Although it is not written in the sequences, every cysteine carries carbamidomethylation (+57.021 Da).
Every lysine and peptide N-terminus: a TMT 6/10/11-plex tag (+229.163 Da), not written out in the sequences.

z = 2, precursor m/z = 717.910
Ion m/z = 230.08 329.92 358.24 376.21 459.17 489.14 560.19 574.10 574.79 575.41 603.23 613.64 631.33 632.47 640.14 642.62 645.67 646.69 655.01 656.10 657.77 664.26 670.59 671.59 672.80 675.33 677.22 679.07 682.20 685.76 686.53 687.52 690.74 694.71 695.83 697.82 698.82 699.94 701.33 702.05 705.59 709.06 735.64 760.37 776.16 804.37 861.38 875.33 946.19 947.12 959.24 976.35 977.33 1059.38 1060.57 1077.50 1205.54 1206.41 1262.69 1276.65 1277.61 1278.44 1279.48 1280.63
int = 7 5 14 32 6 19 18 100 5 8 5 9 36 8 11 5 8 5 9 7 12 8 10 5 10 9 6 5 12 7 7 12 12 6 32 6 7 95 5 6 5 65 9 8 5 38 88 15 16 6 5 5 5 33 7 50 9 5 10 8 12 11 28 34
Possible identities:
1. QTDTEAAIK (highly likely)
2. QLCNSNLK (less likely)
Elemental formula: C56[13C]8H109N13[15N]2O21 | Theoretical neutral mass: 1433.8132 Da | Intensity explained: 53% | Neutral mass: 1433.805 Da
Annotation for the first candidate:
b1 or y1-H2O: 358.24
y1: 376.21
b2: 459.17
y2: 489.14
y3: 560.19
b3: 574.10
y4: 631.33
y4 13C: 632.47
b4: 675.33
p-H2O++: 709.06
y5: 760.37
b5: 804.37
y6: 861.38
b6: 875.33
b7: 946.19
b7 13C: 947.12
y7: 976.35
b8: 1059.38
y8: 1077.50

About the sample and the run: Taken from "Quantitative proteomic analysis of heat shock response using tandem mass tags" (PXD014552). The sample was obtained from Saccharomyces cerevisiae. Yeast proteome changes during the heat shock response were quantified with TMT 2-plex labelling to assess the precision of peptide-level quantitation using multinotch MS3. Each labelled mix combines two conditions, was fractionated by basic-pH reversed-phase chromatography, and was analysed as a series of fractions; three such experiments were run. Sample details: run type: fraction series; method: TMT 2-plex, multinotch SPS-MS3, Orbitrap Fusion; fraction: fraction 13. Fragment m/z values are accurate only to about 0.5.